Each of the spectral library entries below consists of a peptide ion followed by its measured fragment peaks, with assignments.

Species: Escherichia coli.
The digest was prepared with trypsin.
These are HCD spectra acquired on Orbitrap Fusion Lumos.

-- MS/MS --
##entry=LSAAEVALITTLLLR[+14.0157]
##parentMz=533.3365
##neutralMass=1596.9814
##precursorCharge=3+
173.129 <5> "a2";
178.287 <43>;
183.113 <3> "b2-H2O";
187.145 <3> "IT-CO internal";
189.135 <4> "y1";
197.129 <3> "IT-H2O internal";
199.181 <3>;
201.124 <11> "b2";
203.103 <3> "TT internal";
215.140 <4> "IT internal";
221.085 <6>;
225.043 <4>;
239.096 <8>;
254.151 <3> "b3-H2O";
272.125 <3> "AAE internal";
298.177 <4>;
299.062 <3>;
302.220 <13> "y2";
315.222 <4> "y5++";
359.157 <4> "SAAE internal";
365.746 <10> "y6++";
369.123 <4>;
378.220 <5>;
404.277 <5>;
415.304 <32> "y3";
422.288 <7> "y7++";
434.762 <11>;
440.216 <5>;
472.241 <3> "b5";
476.281 <3>;
485.286 <5>;
485.788 <5>;
511.253 <7>;
515.325 <3>;
517.799 <8>;
521.329 <10>;
526.805 <14>;
527.333 <10> "prec-H2O+++";
528.388 <30> "y4";
529.262 <4>;
553.299 <4> "b6-H2O";
555.316 <5>;
571.310 <7> "b6";
583.347 <9>;
597.362 <3>;
624.337 <11> "b7-H2O";
629.437 <48> "y5";
642.348 <31> "b7";
656.363 <3>;
690.436 <3> "y13-H2O++";
694.463 <6>;
710.411 <3>;
724.948 <2>;
730.485 <100> "y6";
737.422 <9> "b8-H2O";
755.432 <39> "b8";
769.446 <3>;
825.559 <3> "y7-H2O";
843.569 <27> "y7";
868.518 <7> "b9";
951.557 <3> "b10-H2O";
956.654 <10> "y8";
1027.692 <4> "y9";
1052.603 <3> "b11-H2O"
Match confidence: 90%

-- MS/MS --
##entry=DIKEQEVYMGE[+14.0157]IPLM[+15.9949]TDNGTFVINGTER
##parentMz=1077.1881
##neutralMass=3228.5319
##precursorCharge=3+
175.120 <7> "y1";
178.284 <8>;
178.289 <22>;
183.150 <6> "IP-CO internal";
211.145 <5> "IP internal";
358.181 <10> "PLM[+15.9949] internal";
462.233 <9> "y4";
574.256 <9> "PLM[+15.9949]TD internal";
576.276 <27> "y5";
590.291 <4>;
614.317 <11> "b5";
668.811 <8> "b11++";
689.361 <28> "y6";
703.376 <5>;
725.353 <8> "b12++";
785.867 <5> "y14++";
788.430 <18> "y7";
802.445 <4>;
842.428 <14> "b7";
856.445 <8>;
858.934 <11> "y16-CH4SO++";
874.422 <4>;
881.929 <18> "y16-H2O++";
889.944 <7>;
890.935 <100> "y16++";
897.941 <11>;
935.498 <23> "y8";
947.475 <17> "y17++";
949.513 <4>;
1005.492 <10> "b8";
1035.862 <6>;
1036.196 <20>;
1046.854 <17>;
1056.528 <5>;
1065.513 <4>;
1067.577 <7>;
1071.187 <10> "prec-H2O+++";
1071.520 <26> "prec-NH3+++";
1093.568 <17> "y10";
1113.539 <5>;
1136.534 <9> "b9";
1148.037 <4> "b20++";
1187.564 <4>;
1193.556 <5> "b10";
1194.563 <11> "y21++";
1207.610 <17> "y11";
1209.171 <4>;
1221.581 <7>;
1271.105 <7> "b22++";
1322.636 <15> "y12";
1327.643 <5> "b23++";
1328.691 <5>;
1336.615 <25> "b11";
1338.602 <6>;
1423.688 <25> "y13";
1435.682 <8>;
1437.695 <6>;
1449.699 <58> "b12";
1451.687 <17>;
1465.694 <10>;
1570.723 <7> "y14";
1716.861 <7> "y16-CH4SO";
1763.843 <5> "y16-NH3";
1780.860 <26> "y16"
Match confidence: 90%

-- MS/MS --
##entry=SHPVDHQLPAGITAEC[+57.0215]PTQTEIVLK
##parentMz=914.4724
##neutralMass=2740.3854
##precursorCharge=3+
178.285 <19>;
178.290 <17>;
197.104 <5> "a2";
208.072 <9>;
225.099 <47> "b2";
242.187 <10> "y2-H2O";
260.198 <10> "y2";
290.081 <5> "EC[+57.0215] internal";
302.136 <4> "TAE internal";
311.209 <5>;
359.267 <9> "y3";
401.187 <5> "b7++";
422.241 <4>;
457.729 <10> "b8++";
472.351 <7> "y4";
514.805 <13> "y9++";
536.248 <4> "b5";
557.259 <4> "PTQTE internal";
570.285 <20> "b11++";
577.276 <5> "PVDHQ internal";
594.821 <24> "y10++";
612.830 <6>;
613.331 <7>;
626.828 <25> "b12++";
659.342 <4> "y11++";
668.347 <20> "b13-H2O++";
677.352 <24> "b13++";
690.360 <13> "PVDHQL internal";
702.442 <7> "y6";
703.865 <22> "b14-H2O++";
712.870 <15> "b14++";
745.386 <5> "y13++";
763.393 <5>;
769.411 <4>;
777.392 <49> "b15++";
785.904 <4>;
800.364 <4>;
801.367 <11> "b7";
830.502 <5> "y7";
843.411 <13>;
857.408 <48> "b16++";
886.455 <5>;
908.471 <10> "prec-H2O+++";
931.549 <5> "y8";
1020.486 <5> "b19++";
1028.602 <100> "y9";
1082.542 <4> "b10";
1129.604 <5>;
1139.563 <9> "b11";
1188.633 <55> "y10";
1192.076 <8> "b22++";
1241.611 <10> "b23++";
1252.648 <20> "b12";
1259.160 <20> "y23++";
1259.660 <36> "y23++ isotope";
1298.651 <6>;
1317.677 <35> "y11";
1329.685 <6>;
1388.713 <23> "y12";
1425.735 <3>;
1489.760 <25> "y13";
1553.776 <12> "b15";
1713.801 <4> "b16";
1827.960 <6> "y17"
Match confidence: 99%